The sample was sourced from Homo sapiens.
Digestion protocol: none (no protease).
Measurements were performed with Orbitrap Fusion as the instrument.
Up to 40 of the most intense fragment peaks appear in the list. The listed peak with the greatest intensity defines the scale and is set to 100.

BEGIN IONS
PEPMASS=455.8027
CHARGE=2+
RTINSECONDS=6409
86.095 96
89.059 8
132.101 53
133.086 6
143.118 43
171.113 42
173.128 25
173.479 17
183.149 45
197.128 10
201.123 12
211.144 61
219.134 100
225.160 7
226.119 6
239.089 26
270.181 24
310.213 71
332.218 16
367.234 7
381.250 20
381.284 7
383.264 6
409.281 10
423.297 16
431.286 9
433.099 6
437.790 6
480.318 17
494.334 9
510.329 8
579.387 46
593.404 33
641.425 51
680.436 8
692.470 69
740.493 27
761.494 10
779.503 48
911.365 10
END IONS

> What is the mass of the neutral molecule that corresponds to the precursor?
Subtract 1.00728 from the m/z and multiply the result by 2: 909.591 Da.

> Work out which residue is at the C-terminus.
Leucine or isoleucine (L/I)

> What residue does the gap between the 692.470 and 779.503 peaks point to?
Between the peaks lies a gap of 87.033, matching serine (S), for which the residue mass is 87.032.

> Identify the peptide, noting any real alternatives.
AVVPIVISL - confident, 99%

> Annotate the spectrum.
ion	m/z
imm L/I	86.095
y1	132.101
a2	143.118
b2	171.113
internal PI-CO	183.149
internal VP	197.128
y2-H2O	201.123
internal PI	211.144
y2	219.134
b3	270.181
internal VPI	310.213
y3	332.218
b4	367.234
internal VVPI	409.281
internal PIVI	423.297
y4	431.286
b5	480.318
internal PIVIS	510.329
b6	579.387
y6	641.425
b7	692.470
y7	740.493
b8-H2O	761.494
b8	779.503

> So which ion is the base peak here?
The peak at m/z 219.134 comes from y2, that is, the last 2 residues (SL), charge 1+.